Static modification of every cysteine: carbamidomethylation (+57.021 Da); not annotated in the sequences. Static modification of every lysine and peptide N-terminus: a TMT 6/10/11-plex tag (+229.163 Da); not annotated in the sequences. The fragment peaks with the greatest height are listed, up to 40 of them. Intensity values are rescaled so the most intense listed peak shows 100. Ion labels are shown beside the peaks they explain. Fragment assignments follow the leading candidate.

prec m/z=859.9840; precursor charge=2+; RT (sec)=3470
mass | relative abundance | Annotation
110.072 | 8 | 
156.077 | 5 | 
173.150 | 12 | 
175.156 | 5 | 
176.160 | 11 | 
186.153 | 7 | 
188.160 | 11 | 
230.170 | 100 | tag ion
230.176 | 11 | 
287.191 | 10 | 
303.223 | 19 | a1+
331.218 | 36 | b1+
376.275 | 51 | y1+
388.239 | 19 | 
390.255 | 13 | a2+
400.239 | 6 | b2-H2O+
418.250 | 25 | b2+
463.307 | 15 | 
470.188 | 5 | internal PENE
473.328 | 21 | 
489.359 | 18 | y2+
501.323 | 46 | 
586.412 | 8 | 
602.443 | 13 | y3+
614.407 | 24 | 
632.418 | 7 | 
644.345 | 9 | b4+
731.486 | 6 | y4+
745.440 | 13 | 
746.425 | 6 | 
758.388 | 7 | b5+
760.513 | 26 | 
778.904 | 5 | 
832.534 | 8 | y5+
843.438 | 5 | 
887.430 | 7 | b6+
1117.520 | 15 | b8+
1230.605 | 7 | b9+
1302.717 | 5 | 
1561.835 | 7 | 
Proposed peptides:
- TSPENETELIK - 0.99
Formula: C69[13C]8H129N15[15N]2O26
Calculated mass: 1717.9504 Da
Error: +1.8 ppm
Matched intensity: 54%
Species: Homo sapiens
Observed mass: 1717.953 Da
Residues the ladder does not order: P3-E4

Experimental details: Organism: Homo sapiens. Sample details: run type: fraction series; material: cells; fraction: 2. The proteins had been digested by trypsin. Fragmentation was carried out by HCD, with Q Exactive HF as the instrument.